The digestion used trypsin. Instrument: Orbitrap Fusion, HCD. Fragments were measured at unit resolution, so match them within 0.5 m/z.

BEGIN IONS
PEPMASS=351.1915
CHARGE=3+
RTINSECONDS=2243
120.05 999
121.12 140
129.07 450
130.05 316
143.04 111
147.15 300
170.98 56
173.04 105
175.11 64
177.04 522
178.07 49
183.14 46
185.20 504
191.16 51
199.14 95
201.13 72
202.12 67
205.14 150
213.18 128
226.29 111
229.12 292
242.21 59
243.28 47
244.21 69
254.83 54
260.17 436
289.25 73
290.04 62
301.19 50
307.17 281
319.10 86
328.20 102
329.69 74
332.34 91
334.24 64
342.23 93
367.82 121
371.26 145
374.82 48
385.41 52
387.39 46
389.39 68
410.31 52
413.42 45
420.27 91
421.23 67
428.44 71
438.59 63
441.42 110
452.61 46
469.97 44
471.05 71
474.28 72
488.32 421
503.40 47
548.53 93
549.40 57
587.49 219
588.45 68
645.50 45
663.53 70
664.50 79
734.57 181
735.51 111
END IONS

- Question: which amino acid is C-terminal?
  That is lysine (K).

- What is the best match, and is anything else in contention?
  LGFADKLC[Carbamidomethyl]K
Match confidence: very strong, 99%

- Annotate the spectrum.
  * 120.05 = Imm-F
* 129.07 = y1-H2O
* 143.04 = a2
* 147.15 = y1
* 307.17 = y2
* 332.34 = y5^2+
* 367.82 = y6^2+
* 371.26 = b4-H2O
* 389.39 = b4
* 420.27 = y3
* 441.42 = y7^2+
* 469.97 = y8^2+
* 548.53 = y4
* 734.57 = y6
* 735.51 = y6 iso1

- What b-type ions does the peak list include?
  b4.

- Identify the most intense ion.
  Identity of m/z 120.05: Imm-F - the immonium ion of phenylalanine.

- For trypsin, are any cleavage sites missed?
  The peptide has 1, after K6.